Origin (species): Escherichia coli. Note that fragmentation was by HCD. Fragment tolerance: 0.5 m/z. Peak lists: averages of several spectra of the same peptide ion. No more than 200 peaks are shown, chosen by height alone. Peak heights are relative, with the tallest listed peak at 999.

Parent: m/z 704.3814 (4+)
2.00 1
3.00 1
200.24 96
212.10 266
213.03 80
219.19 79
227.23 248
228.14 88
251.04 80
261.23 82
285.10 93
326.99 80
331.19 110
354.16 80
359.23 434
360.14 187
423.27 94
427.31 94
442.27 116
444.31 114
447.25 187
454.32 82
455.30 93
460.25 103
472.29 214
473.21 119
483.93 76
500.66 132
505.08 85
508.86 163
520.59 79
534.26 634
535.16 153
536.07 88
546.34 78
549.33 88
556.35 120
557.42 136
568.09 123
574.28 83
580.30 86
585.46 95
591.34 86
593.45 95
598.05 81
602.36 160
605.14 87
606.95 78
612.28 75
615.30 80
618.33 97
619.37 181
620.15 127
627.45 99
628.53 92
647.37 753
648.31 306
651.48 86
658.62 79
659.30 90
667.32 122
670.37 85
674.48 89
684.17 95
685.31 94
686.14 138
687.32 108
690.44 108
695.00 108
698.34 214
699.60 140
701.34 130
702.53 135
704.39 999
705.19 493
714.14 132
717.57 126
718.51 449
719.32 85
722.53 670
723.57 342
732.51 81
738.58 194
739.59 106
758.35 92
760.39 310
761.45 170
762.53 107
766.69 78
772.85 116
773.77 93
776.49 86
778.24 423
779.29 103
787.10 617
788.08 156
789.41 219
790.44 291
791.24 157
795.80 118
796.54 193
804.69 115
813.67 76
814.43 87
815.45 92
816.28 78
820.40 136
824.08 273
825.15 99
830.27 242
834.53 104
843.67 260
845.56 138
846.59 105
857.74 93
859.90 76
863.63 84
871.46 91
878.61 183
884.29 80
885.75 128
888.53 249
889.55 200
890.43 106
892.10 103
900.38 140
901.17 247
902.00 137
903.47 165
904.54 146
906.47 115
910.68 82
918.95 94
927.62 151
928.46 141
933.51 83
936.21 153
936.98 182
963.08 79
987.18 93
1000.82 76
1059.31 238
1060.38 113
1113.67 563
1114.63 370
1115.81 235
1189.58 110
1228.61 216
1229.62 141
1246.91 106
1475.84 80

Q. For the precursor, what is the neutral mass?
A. 2813.496 Da, calculated as (m/z − 1.00728) × 4.

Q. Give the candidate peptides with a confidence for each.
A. LLPNFIFVANIESKDPQQIISGNEK
Match probability: 99%
Close rivals: none found

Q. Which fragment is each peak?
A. y6 = 647.37; y13(2+) = 722.53; y5 = 534.26; y14(2+) = 787.10; y10 = 1113.67; y10 13C = 1114.63; y7 = 760.39; y6 13C = 648.31; y15(2+) = 843.67; y8 = 888.53; b2 = 227.23; y19(2+) = 1059.31; y11 = 1228.61; y4 = 447.25; y7 13C = 761.45; y5 13C = 535.16; y17(2+) = 936.21; y11 13C = 1229.62; b16(2+) or y16(2+) = 900.38; b7 = 845.56; a5 or y10(2+) = 557.42; b5 = 585.46; y8-NH3 = 871.46

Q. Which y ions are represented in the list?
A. y4, y5, y6, y7, y8, y10, y11, y13, y14, y15, y17 and y19.

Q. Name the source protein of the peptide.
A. Glycine--tRNA ligase beta subunit (glyS, P00961), residues 297 to 321.